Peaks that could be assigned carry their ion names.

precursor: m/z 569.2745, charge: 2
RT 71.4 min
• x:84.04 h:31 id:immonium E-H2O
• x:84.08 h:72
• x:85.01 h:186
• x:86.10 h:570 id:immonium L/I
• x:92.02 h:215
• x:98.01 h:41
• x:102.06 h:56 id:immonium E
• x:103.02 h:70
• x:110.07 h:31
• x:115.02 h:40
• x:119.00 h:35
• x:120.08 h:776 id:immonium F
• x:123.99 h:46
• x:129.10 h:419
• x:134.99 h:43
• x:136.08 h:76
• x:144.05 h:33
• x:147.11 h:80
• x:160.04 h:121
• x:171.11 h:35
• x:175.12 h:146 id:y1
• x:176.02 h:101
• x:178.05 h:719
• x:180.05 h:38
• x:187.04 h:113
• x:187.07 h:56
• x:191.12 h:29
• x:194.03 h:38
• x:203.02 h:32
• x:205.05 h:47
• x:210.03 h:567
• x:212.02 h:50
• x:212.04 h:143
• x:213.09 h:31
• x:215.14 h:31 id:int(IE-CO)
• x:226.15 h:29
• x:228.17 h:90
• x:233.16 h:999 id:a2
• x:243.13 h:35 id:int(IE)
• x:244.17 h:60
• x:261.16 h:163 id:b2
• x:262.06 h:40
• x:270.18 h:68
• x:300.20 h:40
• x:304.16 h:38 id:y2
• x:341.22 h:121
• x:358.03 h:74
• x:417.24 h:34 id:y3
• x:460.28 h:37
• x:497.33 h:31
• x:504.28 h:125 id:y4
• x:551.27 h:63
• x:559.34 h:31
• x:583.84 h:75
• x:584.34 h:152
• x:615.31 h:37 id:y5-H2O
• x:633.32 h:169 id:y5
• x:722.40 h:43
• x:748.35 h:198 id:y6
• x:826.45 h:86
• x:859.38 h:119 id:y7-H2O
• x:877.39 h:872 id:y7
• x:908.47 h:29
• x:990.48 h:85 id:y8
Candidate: FIEDESIER (0.50); FIEDESLER (0.50)
Observed mass: 1136.534 Da
Likely also present: ETGEYVAELK/2 at m/z 569.78, with y1 147.11, y4 460.28, y5 559.34, y6 722.40, y8 908.47

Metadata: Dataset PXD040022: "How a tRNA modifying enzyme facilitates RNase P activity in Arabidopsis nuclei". The sample was taken from Nicotiana benthamiana. Transient expression in N. benthamiana leaves; anti-HA and/or anti-FLAG immunoprecipitation; eluted proteins trypsin digested; nanoLC-ESI-MS/MS on Q Exactive Plus. The sample: material: leaves; extract: immunoprecipitation. Proteolysis was carried out with trypsin.